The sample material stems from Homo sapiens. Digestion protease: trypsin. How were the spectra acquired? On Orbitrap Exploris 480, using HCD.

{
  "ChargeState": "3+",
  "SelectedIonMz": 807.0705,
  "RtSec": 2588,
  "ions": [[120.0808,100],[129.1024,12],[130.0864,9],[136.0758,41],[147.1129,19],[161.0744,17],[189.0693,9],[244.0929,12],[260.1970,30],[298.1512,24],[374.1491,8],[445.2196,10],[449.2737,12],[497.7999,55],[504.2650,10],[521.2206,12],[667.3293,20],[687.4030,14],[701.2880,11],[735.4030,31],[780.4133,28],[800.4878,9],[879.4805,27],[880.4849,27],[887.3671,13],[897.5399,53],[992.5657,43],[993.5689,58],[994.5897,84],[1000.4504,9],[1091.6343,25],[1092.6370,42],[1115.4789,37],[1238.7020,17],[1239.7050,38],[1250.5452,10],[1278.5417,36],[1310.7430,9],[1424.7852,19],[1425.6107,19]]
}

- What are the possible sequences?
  {"FSEAEHWLDYFPPLAIQDLK": "very strong"}

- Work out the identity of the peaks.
  120.0808 imm. F; 994.5897 y9; 497.7999 y9^2; 897.5399 y8; 136.0758 imm. Y; 1115.4789 b9; 1278.5417 b10; 260.1970 y2; 1425.6107 b11; 147.1129 y1; 687.4030 y6; 887.3671 b7; 129.1024 y1-H2O; 244.0929 internal QD; 449.2737 y8^2; 701.2880 b6; 1250.5452 a10; 800.4878 y7; 1000.4504 b8; 130.0864 y1-NH3
Further peaks fit a co-eluting peptide: GMGGAFVLVLYDEIK/2 at m/z 806.43, with 189.0693 b2; 374.1491 b5; 504.2650 y4; 521.2206 b6; 667.3293 y5; 780.4133 y6; 879.4805 y7; 992.5657 y8; 1091.6343 y9; 1238.7020 y10